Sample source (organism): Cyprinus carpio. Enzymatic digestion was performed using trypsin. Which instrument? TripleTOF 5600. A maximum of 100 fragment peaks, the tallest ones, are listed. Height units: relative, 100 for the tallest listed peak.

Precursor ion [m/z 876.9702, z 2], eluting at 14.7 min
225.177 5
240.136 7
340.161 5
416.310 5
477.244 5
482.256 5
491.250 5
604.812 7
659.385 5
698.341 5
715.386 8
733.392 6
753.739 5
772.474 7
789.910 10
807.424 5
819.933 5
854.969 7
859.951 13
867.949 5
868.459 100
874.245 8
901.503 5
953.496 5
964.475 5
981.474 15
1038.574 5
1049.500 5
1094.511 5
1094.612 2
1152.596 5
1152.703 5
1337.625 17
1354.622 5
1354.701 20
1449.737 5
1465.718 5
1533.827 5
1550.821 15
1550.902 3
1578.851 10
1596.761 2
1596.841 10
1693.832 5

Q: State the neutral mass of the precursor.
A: The calculation (m/z − 1.00728) × 2 returns 1751.926 Da.

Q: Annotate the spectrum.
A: {"491.25": "b8²⁺", "604.81": "b10²⁺", "659.39": "y5", "698.34": "b6-NH3", "715.39": "b6", "772.47": "y6", "789.91": "b13²⁺", "867.95": "parent-H2O²⁺", "868.46": "parent-NH3²⁺", "901.50": "y7", "981.47": "b8", "1038.57": "y8", "1152.60": "y9", "1337.63": "b11", "1354.70": "y11", "1465.72": "b12", "1578.85": "b13", "1596.84": "y13"}

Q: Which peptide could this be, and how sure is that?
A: RLETTNHELNEKLR
Probability: 0.99

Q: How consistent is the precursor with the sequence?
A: -1.1 ppm, based on a calculated m/z of 876.9712.

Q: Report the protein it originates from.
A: Keratin, type I cytoskeletal 47 kDa-like (LOC109084359, A0A9Q9ZTI9), residues 155 to 168 (other genes whose proteins hold it: 3).